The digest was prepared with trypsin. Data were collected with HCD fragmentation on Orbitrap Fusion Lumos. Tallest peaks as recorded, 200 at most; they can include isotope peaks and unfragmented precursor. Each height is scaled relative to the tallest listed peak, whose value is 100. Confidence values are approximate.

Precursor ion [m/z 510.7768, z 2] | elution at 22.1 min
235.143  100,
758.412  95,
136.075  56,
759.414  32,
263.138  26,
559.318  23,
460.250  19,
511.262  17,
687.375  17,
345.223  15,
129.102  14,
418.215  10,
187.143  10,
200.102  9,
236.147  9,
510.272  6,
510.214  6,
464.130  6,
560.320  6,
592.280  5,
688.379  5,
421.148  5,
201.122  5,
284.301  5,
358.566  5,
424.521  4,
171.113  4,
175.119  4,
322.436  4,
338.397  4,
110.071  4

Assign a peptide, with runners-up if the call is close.
YVAQVDVAR
P(correct): 99%

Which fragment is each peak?
y1 +R (175.119); y3 +VA (345.223); y4 +D (460.250); y5 +V (559.318); y6 +Q (687.375); y7 +A (758.412); b2 +YV (263.138); a2 (235.143); internal-VA (171.113); internal-AQ (200.102); imm(Y) (136.075); a2 13C (236.147); y5 13C (560.320); y6 13C (688.379); y7 13C (759.414)

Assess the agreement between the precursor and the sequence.
The computed m/z is 510.7773; the error is therefore -0.9 ppm.

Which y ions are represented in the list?
y1, y3, y4, y5, y6 and y7.